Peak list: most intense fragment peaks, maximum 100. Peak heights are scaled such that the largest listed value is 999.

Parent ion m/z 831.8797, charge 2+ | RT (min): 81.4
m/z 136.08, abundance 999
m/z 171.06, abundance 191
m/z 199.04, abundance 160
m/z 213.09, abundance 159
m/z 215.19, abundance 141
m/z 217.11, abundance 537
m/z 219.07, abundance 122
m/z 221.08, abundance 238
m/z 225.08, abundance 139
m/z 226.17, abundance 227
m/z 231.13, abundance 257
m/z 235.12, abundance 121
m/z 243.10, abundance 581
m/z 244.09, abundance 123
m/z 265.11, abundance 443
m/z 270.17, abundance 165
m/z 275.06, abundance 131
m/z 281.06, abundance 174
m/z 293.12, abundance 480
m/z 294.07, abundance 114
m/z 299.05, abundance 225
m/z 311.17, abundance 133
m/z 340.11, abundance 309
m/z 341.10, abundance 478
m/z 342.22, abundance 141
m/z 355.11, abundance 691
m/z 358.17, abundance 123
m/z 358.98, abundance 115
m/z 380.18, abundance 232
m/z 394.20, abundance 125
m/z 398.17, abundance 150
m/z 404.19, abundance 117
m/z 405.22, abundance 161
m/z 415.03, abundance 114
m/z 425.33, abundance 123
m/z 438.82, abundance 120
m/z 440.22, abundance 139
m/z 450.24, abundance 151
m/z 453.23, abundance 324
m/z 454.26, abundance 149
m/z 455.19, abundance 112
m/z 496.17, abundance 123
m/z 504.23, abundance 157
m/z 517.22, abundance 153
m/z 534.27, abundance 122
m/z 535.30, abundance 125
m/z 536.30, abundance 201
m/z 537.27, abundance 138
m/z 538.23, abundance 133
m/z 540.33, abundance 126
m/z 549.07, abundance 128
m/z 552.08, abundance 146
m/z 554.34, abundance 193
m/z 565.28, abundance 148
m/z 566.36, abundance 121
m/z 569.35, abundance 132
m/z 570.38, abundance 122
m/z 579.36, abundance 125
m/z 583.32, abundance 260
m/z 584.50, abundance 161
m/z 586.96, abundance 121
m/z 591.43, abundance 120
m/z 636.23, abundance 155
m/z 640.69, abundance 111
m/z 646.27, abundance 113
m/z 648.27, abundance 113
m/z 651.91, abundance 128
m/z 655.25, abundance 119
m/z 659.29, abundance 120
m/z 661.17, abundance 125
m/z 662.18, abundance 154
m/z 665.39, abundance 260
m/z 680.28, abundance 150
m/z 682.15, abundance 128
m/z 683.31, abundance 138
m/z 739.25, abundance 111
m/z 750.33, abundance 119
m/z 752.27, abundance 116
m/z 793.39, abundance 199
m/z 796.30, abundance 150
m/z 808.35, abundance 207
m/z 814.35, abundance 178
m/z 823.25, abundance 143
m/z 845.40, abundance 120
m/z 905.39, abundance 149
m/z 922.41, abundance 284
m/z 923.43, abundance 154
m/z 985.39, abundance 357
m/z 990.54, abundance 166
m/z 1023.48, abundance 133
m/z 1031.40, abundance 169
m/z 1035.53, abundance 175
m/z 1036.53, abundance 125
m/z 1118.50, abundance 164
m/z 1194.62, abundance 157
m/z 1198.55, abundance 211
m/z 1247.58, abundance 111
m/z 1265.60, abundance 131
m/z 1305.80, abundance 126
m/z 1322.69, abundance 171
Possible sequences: {"LEAGPDPQNITEYES": "very strong"}
Modified residues: none | Elemental formula: C71H107N17O29 | Theoretical neutral mass: 1661.7421 Da | Precursor mass error: +1.7 ppm | Explained intensity: 27% | Source protein: Plastid lipid-associated protein/fibrillin conserved domain-containing protein (LOC101263678, A0A3Q7FKZ2) | Location: 281-295
Peak annotations: 235.12 = y2 | 398.17 = y3 | 243.10 = b2 | 583.32 = b6 | 680.28 = b7 | 808.35 = b8 | 922.41 = b9 | 1035.53 = b10 | 1265.60 = b12 | 217.11 = y2-H2O | 225.08 = b2-H2O | 450.24 = b5-H2O | 565.28 = b6-H2O | 905.39 = b9-NH3 | 1118.50 = b11-H2O | 1247.58 = b12-H2O | 215.19 = a2 | 440.22 = a5 | 136.08 = imm. Y | 923.43 = b9 iso1 | 1036.53 = b10 iso1

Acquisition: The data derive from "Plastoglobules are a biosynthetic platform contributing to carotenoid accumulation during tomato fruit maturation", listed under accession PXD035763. Source species: Solanum lycopersicum. Experimental condition: strain: Micro-Tom; material: fruit plastoglobules. Proteolytic enzyme: trypsin. For these measurements the instrument was Orbitrap Exploris 480. Low-resolution MS/MS; allow 0.5 m/z on fragment masses.